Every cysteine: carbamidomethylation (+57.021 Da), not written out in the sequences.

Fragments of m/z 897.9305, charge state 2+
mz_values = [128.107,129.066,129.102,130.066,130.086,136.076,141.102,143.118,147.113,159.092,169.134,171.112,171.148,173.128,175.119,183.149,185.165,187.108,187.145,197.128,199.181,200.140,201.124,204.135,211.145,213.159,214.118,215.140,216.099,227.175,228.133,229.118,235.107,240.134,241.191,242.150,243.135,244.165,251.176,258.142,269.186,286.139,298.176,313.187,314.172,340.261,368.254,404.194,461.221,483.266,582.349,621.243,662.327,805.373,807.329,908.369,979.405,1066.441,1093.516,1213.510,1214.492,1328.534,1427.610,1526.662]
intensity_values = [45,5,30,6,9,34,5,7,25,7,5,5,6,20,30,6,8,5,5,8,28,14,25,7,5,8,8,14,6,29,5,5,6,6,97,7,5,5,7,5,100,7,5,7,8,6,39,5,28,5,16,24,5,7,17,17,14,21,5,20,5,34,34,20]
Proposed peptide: [+42.0106]-LIVVDFSATWCGPCK
Estimated probability: 0.80
Other possibilities: something else - 0.20
Peak identities: {"a1": 128.11, "y1-H2O": 129.10, "y1-NH3": 130.09, "y1": 147.11, "immonium W": 159.09, "int. IV-CO": 185.17, "int. IV": 213.16, "int. FS": 235.11, "a2": 241.19, "b2-H2O": 251.18, "b2": 269.19, "int. VVD": 314.17, "a3": 340.26, "b3": 368.25, "y3": 404.19, "y4": 461.22, "b5": 582.35, "y5": 621.24, "y6": 807.33, "y7": 908.37, "y8": 979.41, "y9": 1066.44, "y10": 1213.51, "y11": 1328.53, "y12": 1427.61, "y13": 1526.66}

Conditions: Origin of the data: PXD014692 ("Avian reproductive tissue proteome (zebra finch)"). Sample origin: Taeniopygia guttata. The study characterises the germline-restricted chromosome (GRC) of the zebra finch and tests whether GRC-linked gene paralogs are translated. Testes from seven males and ovaries from two females were analysed by gel-fractionated shotgun proteomics, searching for peptides specific to GRC-linked versus autosomal paralogs. Digested with trypsin. MS2 spectra: HCD, acquired on Q Exactive.